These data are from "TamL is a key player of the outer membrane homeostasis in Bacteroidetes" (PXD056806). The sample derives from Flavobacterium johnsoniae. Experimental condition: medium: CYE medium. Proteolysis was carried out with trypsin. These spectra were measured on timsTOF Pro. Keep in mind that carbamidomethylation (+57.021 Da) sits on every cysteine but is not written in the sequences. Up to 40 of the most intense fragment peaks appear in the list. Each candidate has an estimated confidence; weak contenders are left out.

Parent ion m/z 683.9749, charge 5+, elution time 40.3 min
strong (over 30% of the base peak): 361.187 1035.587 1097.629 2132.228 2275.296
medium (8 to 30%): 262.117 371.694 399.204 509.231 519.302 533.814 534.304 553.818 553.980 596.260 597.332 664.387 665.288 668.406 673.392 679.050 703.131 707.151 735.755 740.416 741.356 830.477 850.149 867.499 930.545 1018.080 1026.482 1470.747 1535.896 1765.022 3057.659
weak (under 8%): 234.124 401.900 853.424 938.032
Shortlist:
* NFVPDPAQSSVAAPAAQTKPAAAKPAVSKPAAQTK: very likely, 90%
Modified residues: none
Formula: C151H247N43O47
Calculated mass: 3414.8260 Da
Error: +3.6 ppm
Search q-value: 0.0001
Observed mass: 3414.838 Da
Labelled peaks: 1097.629 [y11]; 2132.228 [y22]; 361.187 [b3]; 1535.896 [y16]; 597.332 [y6-H2O]; 1765.022 [y18]; 830.477 [y8]; 262.117 [b2]; 741.356 [b7]; 509.231 [int PDPAQ]; 1018.080 [y21(2+)]; 679.050 [y21(3+)]; 234.124 [a2]; 938.032 [y19-H2O(2+)]